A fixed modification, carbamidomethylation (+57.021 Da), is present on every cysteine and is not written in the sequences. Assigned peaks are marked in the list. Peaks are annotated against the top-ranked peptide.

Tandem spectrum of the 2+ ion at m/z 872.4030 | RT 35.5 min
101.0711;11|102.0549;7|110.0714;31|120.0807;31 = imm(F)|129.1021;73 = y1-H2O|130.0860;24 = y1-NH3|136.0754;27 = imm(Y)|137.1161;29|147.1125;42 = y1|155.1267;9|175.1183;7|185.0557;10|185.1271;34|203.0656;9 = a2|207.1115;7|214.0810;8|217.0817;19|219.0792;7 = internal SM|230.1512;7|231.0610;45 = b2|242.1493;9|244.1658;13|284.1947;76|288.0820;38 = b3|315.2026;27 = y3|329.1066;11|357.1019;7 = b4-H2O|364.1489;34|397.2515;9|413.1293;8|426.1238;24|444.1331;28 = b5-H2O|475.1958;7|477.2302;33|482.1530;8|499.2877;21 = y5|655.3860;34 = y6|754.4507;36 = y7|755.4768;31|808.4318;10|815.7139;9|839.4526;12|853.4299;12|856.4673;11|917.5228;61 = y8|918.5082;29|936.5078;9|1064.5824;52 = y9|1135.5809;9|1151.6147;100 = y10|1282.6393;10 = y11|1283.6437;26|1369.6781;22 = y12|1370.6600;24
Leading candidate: DDGSSMSFYVRPSPAK
Conf.: 0.99
Competing matches: n/a
Elemental formula: C75H114N20O26S
Monoisotopic mass: 1742.7934 Da
Intensity explained: 54%
Backbone bonds with an ion: 12 of 15
Protein match: Telomeric repeat-binding factor 2-interacting protein 1 (TERF2IP, Q9NYB0)
Residues: 24-39
Taxon: Homo sapiens
Order taken from the database: P12-S13, P14-A15

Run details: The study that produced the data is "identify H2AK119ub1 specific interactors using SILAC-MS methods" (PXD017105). The sample originates from Homo sapiens. Recorded for this sample: strain: HEK293T; material: nuclear extract pull-down; extract: mononucleosome pull-down, in-gel digest; bait: H2AK119ub1 mononucleosome and unmodified H2A mononucleosome mixed. Peptides were produced with trypsin as the protease. Peptides were fragmented with HCD and the spectra were recorded on Q Exactive.